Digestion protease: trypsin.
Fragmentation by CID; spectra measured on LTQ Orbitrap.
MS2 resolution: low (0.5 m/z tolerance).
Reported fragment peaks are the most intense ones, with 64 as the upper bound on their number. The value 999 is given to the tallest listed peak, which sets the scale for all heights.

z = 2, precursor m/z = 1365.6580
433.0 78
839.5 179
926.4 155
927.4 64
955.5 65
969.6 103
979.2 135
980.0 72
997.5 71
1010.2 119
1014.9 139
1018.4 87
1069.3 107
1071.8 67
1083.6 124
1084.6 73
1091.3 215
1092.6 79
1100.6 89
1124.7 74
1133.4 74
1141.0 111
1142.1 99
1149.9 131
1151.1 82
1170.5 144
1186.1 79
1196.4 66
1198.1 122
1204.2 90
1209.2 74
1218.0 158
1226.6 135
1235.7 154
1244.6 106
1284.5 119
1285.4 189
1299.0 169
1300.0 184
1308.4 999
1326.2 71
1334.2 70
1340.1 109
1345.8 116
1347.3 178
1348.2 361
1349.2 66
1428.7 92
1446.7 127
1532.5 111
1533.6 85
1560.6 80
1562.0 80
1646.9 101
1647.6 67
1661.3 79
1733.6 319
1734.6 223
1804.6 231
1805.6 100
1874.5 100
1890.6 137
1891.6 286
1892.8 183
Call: DGFIVGIHSASNFTNTNNYFTSVPK (firm)
Modified residues: none | Chemical formula: C123H180N32O39 | Monoisotopic mass: 2729.3085 Da | Mass error: -2.6 ppm | Cleavages seen: 12 of 24 | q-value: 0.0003 | Order not fixed by the main ion series: G2-I4, V5-G6, S11-N12, F13-T14, N18-K25
Peak labels:
| m/z | ion |
|---|---|
| 433.0 | b4+ |
| 839.5 | b8+ |
| 926.4 | b9+ |
| 927.4 | b9+ isotope |
| 955.5 | y8+ |
| 979.2 | b10-H2O+ |
| 980.0 | b10-H2O+ isotope |
| 997.5 | b10+ |
| 1014.9 | y18++ |
| 1069.3 | y9+ |
| 1071.8 | y19++ |
| 1170.5 | y10+ |
| 1284.5 | y11+ |
| 1299.0 | y24-H2O++ |
| 1308.4 | y24++ |
| 1446.7 | b14+ |
| 1532.5 | y13+ |
| 1533.6 | y13+ isotope |
| 1560.6 | b15+ |
| 1733.6 | y15+ |
| 1734.6 | y15+ isotope |
| 1804.6 | y16+ |
| 1805.6 | y16+ isotope |
| 1891.6 | y17+ |